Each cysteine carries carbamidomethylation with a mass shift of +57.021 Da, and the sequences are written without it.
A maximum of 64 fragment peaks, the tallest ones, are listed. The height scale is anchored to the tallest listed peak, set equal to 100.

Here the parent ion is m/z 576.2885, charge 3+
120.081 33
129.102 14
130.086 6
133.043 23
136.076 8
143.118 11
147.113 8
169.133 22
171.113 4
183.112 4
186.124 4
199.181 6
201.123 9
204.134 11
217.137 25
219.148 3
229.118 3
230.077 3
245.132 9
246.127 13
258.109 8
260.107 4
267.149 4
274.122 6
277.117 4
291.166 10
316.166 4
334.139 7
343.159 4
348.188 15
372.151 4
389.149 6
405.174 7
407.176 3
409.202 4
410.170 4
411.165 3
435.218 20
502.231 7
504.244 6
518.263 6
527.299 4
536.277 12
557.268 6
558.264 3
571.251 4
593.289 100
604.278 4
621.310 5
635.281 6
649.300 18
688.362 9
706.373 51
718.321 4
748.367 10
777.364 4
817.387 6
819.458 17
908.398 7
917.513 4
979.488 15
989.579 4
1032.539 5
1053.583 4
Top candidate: IMAGEFVCLIGTSGSGK (high)
Mods: only the fixed ones
Calculated monoisotopic mass: 1725.8430 Da
Intensity explained: 75%
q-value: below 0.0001
From protein: Quaternary amine transport ATP-binding protein (IGS65_007385, A0AAX1K1G4)
Position in protein: 29-45
Protein's organism: Streptococcus mutans
Peak labels: y7 = 593.289; y8 = 706.373; imm F = 120.081; a2 = 217.137; imm C(cam) = 133.043; y5 = 435.218; b6 = 649.300; y9 = 819.458; y4 = 348.188; y10 = 979.488; y1-H2O = 129.102; int. CL-CO = 246.127; y2 = 204.134; int. IG-CO = 143.118; y3 = 291.166; b7 = 748.367; y8-H2O = 688.362; b2 = 245.132; y1 = 147.113; int. AGE = 258.109; int. GEF = 334.139; b5 = 502.231; b8 = 908.398; int. AGEF = 405.174; int. MAGE = 389.149; int. CL = 274.122; y1-NH3 = 130.086; a6 = 621.310; int. IG = 171.113; int. EF = 277.117; b3 = 316.166; int. VC = 260.107; y2-H2O = 186.124; int. FVC = 407.176

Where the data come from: Organism: Streptococcus mutans serotype C. Recorded for this sample: material: cytoplasmic membrane; medium: Terleckyj defined medium; genotype: srtA deletion. Proteolysis was carried out with trypsin. Spectra were acquired on Q Exactive HF.